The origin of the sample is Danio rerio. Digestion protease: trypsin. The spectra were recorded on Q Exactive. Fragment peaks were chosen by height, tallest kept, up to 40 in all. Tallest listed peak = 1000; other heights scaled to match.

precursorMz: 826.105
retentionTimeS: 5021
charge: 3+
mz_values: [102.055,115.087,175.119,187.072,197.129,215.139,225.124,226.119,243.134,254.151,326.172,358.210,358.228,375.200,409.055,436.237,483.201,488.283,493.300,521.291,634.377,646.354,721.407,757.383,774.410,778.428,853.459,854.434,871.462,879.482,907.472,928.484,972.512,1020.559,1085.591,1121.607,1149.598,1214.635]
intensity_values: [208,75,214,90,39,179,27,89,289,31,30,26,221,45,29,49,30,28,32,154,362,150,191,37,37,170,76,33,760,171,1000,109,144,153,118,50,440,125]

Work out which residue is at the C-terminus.
Arginine [R].

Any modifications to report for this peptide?
Modified: yes (a TMT 6/10/11-plex tag on the N-terminus).

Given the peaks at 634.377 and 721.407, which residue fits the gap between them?
Measured gap 87.030 versus residue mass 87.032: a match to serine (S).

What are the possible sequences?
(+229.16)-QYLSGELELELTPQGTLAER
Conf.: secure, 99%

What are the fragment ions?
102.055 imm. E, 175.119 y1, 187.072 int(GE), 197.129 int(LT-H2O), 215.139 int(LT), 225.124 int(EL-H2O), 226.119 int(PQ), 243.134 int(EL), 358.228 b1, 375.200 y3, 436.237 y8^2+, 488.283 y4, 493.300 a2, 521.291 b2, 634.377 b3, 646.354 y6, 721.407 b4, 757.383 y7-NH3, 774.410 y7, 778.428 b5, 853.459 y8-H2O, 854.434 y8-NH3, 871.462 y8, 879.482 a6, 907.472 b6, 972.512 y9, 1020.559 b7, 1085.591 y10, 1121.607 a8, 1149.598 b8, 1214.635 y11

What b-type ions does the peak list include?
b1, b2, b3, b4, b5, b6, b7 and b8.

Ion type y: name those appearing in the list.
y1, y3, y4, y6, y7, y8, y9, y10 and y11.